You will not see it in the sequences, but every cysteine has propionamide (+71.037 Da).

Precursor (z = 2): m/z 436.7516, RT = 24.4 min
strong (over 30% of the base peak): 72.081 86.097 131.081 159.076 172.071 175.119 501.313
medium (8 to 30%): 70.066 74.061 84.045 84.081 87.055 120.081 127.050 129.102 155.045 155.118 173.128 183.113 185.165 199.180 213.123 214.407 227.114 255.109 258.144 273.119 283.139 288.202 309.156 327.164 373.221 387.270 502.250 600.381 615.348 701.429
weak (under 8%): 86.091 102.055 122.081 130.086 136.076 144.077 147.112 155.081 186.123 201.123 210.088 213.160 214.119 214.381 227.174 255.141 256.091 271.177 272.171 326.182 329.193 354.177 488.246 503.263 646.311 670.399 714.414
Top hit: GNTVNVIR
Estimated probability: 0.99
Modified residues: none
Formula: C36H65N13O12
Monoisotopic mass: 871.4876 Da
Intensity explained: 55%
Precursor neutral mass: 871.489 Da
Explained peaks: 72.08 Imm-V; 74.06 Imm-T; 86.10 Imm-L/I; 87.06 Imm-N; 144.08 a2; 155.05 b2-17; 172.07 b2; 173.13 int TV-28; 175.12 y1; 183.11 int TV-18; 185.17 int VI-28; 186.12 int VN-28; 201.12 int TV; 213.16 int VI; 214.12 int VN; 255.11 b3-18; 256.09 b3-17; 271.18 y2-17; 273.12 b3; 288.20 y2; 354.18 b4-18; 387.27 y3; 501.31 y4; 600.38 y5; 701.43 y6

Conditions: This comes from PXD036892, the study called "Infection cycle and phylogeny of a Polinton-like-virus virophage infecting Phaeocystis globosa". Sample details: method: Q Exactive HF. Peptides were produced with trypsin as the protease. Fragmented by HCD.